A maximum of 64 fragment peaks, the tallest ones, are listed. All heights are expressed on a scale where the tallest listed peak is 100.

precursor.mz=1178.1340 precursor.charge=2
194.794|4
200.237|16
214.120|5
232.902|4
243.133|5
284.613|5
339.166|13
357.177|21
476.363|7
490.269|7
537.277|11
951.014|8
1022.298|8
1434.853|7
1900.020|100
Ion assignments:
* 214.120 = internal NV
* 243.133 = b2
* 339.166 = b3-H2O
* 357.177 = b3
* 490.269 = y4
* 1900.020 = y17
Peptide call: ELNVPETDVTELLVSLILDSR [low]
Measured neutral mass: 2354.253 Da

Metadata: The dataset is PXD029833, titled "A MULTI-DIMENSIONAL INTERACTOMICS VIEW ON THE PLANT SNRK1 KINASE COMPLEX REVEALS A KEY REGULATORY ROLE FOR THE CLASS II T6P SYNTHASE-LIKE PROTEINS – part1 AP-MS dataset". The sample material stems from Arabidopsis thaliana. GSrhino tag affinity purification on IgG magnetic beads from total protein extracts (some with DSP cross-linking or digitonin, or TAP), on-bead or in-solution Trypsin/Lys-C digestion, label-free LC-MS/MS on LTQ Orbitrap Velos or Q Exactive. Digestion: trypsin.